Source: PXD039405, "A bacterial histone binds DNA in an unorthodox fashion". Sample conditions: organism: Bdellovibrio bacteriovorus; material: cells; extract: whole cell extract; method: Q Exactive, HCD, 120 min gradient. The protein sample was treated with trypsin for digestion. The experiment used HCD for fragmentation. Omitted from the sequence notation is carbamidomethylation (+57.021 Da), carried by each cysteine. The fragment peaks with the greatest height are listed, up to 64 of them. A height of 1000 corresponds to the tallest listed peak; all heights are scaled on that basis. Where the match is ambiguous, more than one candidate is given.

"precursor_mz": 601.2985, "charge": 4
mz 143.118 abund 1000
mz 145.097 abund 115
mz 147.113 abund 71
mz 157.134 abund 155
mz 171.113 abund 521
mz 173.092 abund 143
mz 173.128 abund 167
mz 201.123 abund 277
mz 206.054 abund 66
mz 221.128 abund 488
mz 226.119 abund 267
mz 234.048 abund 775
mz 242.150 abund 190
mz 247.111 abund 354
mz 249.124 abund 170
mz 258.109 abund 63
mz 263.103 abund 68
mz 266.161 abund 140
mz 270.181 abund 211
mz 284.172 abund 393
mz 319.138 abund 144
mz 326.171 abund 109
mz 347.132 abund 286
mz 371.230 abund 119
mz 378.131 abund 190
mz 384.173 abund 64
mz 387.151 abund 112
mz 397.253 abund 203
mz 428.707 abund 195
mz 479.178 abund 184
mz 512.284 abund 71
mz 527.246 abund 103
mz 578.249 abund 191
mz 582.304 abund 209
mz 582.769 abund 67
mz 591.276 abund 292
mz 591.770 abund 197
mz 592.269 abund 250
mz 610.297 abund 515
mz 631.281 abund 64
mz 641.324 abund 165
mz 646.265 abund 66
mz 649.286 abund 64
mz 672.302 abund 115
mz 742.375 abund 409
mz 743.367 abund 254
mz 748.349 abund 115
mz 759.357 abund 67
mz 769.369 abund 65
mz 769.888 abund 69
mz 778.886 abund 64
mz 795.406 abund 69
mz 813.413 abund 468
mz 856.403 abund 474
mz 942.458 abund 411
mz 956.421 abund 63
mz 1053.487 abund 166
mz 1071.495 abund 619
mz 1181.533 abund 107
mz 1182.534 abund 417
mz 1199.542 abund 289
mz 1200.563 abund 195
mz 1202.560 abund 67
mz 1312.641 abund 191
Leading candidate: GIVTFDDVATAIQEEATEDIHK - 0.99
Formula: C104H164N26O39
Calculated mass: 2401.1649 Da
Error: -0.0 ppm
Explained intensity: 65%
Bonds covered: 15 of 21
Observed mass: 2401.165 Da
Ion assignments: 147.113: y1 +K, 284.172: y2 +H, 397.253: y3 +I, 512.284: y4 +D, 641.324: y5 +E, 742.375: y6 +T, 813.413: y7 +A, 942.458: y8 +E, 1071.495: y9 +E, 1199.542: y10 +Q, 1312.641: y11 +I, 171.113: b2 +GI, 270.181: b3 +V, 371.230: b4 +T, 748.349: b7 +FDD, 266.161: y2-H2O, 795.406: y7-H2O, 1053.487: y9-H2O, 527.246: y9-H2O^2, 1181.533: y10-H2O, 1182.534: y10-NH3, 591.276: y10-H2O^2, 591.770: y10-NH3^2, 769.369: y14-H2O^2, 143.118: a2, 145.097: AT-CO internal, 173.092: AT internal, 173.128: VT-CO internal, 201.123: VT internal, 221.128: TF-CO internal, 242.150: IQ internal, 249.124: TF internal, 258.109: QE internal, 263.103: FD internal, 378.131: FDD internal, 387.151: QEE internal, 479.178: TFDD internal, 592.269: y10-NH3^2+i